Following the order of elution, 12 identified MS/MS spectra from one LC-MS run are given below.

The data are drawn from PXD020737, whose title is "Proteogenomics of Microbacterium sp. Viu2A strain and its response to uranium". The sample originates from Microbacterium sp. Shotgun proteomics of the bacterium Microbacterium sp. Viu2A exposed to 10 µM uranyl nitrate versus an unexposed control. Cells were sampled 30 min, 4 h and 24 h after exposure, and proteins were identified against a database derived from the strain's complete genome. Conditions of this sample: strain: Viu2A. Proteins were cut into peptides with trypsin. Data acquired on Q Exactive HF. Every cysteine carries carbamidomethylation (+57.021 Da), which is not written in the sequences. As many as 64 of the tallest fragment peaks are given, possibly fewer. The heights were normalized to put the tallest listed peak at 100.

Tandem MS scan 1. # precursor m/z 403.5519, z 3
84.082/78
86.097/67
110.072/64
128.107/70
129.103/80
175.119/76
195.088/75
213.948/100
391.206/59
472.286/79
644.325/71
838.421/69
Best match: VTAVGHGDTPVR (0.90)
Modifications: none; Neutral mass: 1207.634 Da; Order taken from the database: V1-G5, G7-D8, P10-V11
Assigned peaks: 472.286 (y4); 175.119 (y1); 195.088 (GH internal); 644.325 (y6); 838.421 (b9); 110.072 (imm H); 391.206 (y7(2+))

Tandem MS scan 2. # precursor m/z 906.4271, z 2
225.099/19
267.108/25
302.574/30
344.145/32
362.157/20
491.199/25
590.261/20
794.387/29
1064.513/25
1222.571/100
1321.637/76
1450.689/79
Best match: SHHEVGTGGQQEINYR (0.90)
Modifications: none; Neutral mass: 1810.840 Da; Order taken from the database: S1-H2, G6-T7, G8-R16
Assigned peaks: 1222.571 (y11); 1450.689 (y13); 1321.637 (y12); 344.145 (b3-18); 794.387 (y14(2+)); 1064.513 (y9); 491.199 (b4); 267.108 (HE internal); 362.157 (b3); 590.261 (b5); 225.099 (b2)

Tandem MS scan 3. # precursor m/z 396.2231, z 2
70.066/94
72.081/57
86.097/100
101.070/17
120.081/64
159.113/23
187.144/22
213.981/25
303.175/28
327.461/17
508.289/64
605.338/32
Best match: VSPSFVR (0.85)
Modifications: none; Neutral mass: 790.432 Da; Order taken from the database: V1-S2, S4-R7
Assigned peaks: 70.066 (imm P); 508.289 (y4); 120.081 (imm F); 72.081 (imm V); 605.338 (y5); 303.175 (y5(2+)); 159.113 (a2)

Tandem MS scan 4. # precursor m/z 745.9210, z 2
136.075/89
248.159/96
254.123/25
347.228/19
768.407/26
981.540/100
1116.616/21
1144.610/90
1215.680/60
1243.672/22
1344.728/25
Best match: NRVIVEGVNYVTK (0.90)
Modifications: none; Neutral mass: 1489.827 Da; Order taken from the database: N1-N9
Assigned peaks: 981.540 (b9); 248.159 (y2); 1144.610 (b10); 136.075 (imm Y); 1215.680 (a11); 1344.728 (b12); 254.123 (b2-17); 1243.672 (b11); 1116.616 (a10); 347.228 (y3)

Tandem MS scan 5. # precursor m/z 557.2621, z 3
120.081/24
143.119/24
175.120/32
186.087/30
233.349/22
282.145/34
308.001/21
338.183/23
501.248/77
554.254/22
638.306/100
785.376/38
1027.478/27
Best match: QGLADSANQFHYYR (0.99)
Modifications: none; Neutral mass: 1668.764 Da; Order taken from the database: Q1-G2, L3-A7, N8-Q9
Assigned peaks: 638.306 (y4); 501.248 (y3); 785.376 (y5); 282.145 (b3-17); 175.120 (y1); 186.087 (b2); 1027.478 (y7); 120.081 (imm F); 338.183 (y2); 554.254 (b6-18)

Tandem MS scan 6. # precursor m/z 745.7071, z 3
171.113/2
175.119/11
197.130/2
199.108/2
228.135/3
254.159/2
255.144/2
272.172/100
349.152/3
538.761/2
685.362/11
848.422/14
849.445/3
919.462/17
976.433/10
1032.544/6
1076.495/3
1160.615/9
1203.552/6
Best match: TPEKDGYNAVQIAYGQIDPR (0.90)
Modifications: none; Neutral mass: 2234.099 Da; Order taken from the database: T1-P2, E3-A9, G15-D18
Assigned peaks: 272.172 (y2); 919.462 (y8); 848.422 (y7); 175.119 (y1); 685.362 (y6); 976.433 (b9); 1160.615 (y10); 1032.544 (y9); 1203.552 (b11); 349.152 (YNA internal); 228.135 (VQ internal); 171.113 (a2); 254.159 (y2-18); 255.144 (y2-17); 199.108 (b2)

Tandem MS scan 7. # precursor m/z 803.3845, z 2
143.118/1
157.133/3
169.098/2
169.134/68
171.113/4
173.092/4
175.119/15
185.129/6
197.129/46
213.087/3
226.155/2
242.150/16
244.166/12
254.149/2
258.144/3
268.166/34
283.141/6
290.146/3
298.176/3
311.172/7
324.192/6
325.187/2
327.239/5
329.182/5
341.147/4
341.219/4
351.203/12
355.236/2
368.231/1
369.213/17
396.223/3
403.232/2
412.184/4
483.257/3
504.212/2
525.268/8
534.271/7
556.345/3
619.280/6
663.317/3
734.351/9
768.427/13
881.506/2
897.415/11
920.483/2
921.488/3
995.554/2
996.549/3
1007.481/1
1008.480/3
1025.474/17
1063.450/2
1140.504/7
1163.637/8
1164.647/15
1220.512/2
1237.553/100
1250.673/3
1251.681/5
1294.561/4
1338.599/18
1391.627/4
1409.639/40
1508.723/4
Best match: PVATPDQYAEMLDR (0.99)
Modifications: none; Neutral mass: 1604.754 Da; Order taken from the database: P1-V2
Assigned peaks: 1237.553 (y10); 169.134 (a2); 197.129 (b2); 1409.639 (y12); 268.166 (b3); 1338.599 (y11); 369.213 (b4); 1025.474 (y8); 175.119 (y1); 351.203 (b4-18); 897.415 (y7); 734.351 (y6); 534.271 (y4); 1140.504 (y9); 619.280 (y10(2+)); 171.113 (VA internal); 341.147 (PDQ internal); 173.092 (AT internal); 1391.627 (y12-18); 341.219 (a4); 663.317 (y5); 290.146 (y2); 213.087 (PD internal); 403.232 (y3); 504.212 (PDQY internal); 143.118 (VA-28 internal)

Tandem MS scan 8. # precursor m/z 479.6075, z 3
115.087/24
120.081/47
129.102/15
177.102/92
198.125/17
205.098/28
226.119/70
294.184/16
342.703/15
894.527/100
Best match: GFLPQPGPIHVFK (0.90)
Modifications: none; Neutral mass: 1435.801 Da; Order taken from the database: G1-F2, L3-Q5, P6-V11, F12-K13
Assigned peaks: 894.527 (y8); 177.102 (a2); 226.119 (PQ internal); 120.081 (imm F); 205.098 (b2); 198.125 (PQ-28 internal); 294.184 (y2); 129.102 (y1-18)

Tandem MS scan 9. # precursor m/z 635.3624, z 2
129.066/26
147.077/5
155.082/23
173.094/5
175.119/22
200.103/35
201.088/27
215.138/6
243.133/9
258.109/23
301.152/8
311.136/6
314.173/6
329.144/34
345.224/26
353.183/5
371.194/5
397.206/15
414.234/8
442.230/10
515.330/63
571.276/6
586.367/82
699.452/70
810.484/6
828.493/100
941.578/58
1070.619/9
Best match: AGAELELAGIAVR (0.99)
Modifications: none; Neutral mass: 1268.710 Da; Order taken from the database: A1-G2, G9-I10, A11-V12
Assigned peaks: 828.493 (y8); 586.367 (y6); 699.452 (y7); 515.330 (y5); 941.578 (y9); 200.103 (b3); 329.144 (b4); 201.088 (AE internal); 129.066 (b2); 345.224 (y3); 258.109 (GAE internal); 175.119 (y1); 442.230 (b5); 243.133 (EL internal); 1070.619 (y10); 301.152 (a4); 414.234 (a5); 810.484 (y8-18); 215.138 (EL-28 internal); 571.276 (b6); 311.136 (b4-18); 314.173 (AEL internal); 173.094 (AE-28 internal); 371.194 (GAEL internal)

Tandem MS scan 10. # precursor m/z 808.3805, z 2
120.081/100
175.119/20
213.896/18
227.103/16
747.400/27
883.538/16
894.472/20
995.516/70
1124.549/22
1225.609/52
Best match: AGFDTETFAATLTDR (0.90)
Modifications: none; Neutral mass: 1614.746 Da; Order taken from the database: A1-D4, A9-D14
Assigned peaks: 120.081 (imm F); 995.516 (y9); 1225.609 (y11); 747.400 (y7); 1124.549 (y10); 175.119 (y1); 894.472 (y8)

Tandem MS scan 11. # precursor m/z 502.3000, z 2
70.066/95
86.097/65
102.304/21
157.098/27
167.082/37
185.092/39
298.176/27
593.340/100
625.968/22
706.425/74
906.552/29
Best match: PSIIGFLTR (0.90)
Modifications: none; Neutral mass: 1002.585 Da; Order taken from the database: P1-S2, G5-R9
Assigned peaks: 593.340 (y5); 70.066 (imm P); 706.425 (y6); 86.097 (imm L/I); 185.092 (b2); 167.082 (b2-18); 157.098 (a2); 298.176 (b3)

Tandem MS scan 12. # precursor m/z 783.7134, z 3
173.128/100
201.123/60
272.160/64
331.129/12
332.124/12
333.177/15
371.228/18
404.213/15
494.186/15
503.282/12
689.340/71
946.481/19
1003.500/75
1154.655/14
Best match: TVAVYSQDFSTFGGSLGEVAGEK (0.90)
Modifications: none; Neutral mass: 2348.118 Da; Order taken from the database: T1-V2, Y5-F12, G14-L16, G17-E18, G21-K23
Assigned peaks: 173.128 (a2); 1003.500 (y11); 689.340 (y7); 272.160 (b3); 201.123 (b2); 946.481 (y10); 371.228 (b4); 494.186 (YSQD internal); 404.213 (y4); 333.177 (y3); 503.282 (y5)